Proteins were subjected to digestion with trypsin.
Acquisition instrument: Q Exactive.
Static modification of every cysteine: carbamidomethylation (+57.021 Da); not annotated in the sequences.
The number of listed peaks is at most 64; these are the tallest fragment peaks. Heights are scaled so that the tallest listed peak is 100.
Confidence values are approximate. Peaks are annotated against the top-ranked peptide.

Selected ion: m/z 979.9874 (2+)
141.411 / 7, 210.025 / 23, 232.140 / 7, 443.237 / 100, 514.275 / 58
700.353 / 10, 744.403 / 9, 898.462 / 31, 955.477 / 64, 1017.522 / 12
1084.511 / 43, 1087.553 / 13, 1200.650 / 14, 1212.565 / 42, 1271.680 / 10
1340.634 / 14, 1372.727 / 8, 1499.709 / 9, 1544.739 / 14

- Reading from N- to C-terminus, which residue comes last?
  R = arginine.

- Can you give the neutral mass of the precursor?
  (m/z − 1.00728) × 2 = 1957.960 Da.

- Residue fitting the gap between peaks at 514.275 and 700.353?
  The interval measures 186.078 and matches tryptophan (W), residue mass 186.079.

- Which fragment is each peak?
  232.140 [y(2)], 443.237 [y(4)], 514.275 [y(5)], 700.353 [y(6)], 898.462 [y(8)], 955.477 [y(9)], 1084.511 [y(10)], 1212.565 [y(11)], 1340.634 [y(12)], 1499.709 [b(14)-NH3], 1544.739 [y(14)]

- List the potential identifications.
  ILSTGFQQEGPTWAPNGR
Conf.: almost certain, 99%

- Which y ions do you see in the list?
  y2, y4, y5, y6, y8, y9, y10, y11, y12 and y14.

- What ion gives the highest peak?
  The signal at m/z 443.237 corresponds to y(4), namely the last 4 residues (PNGR), charge 1+.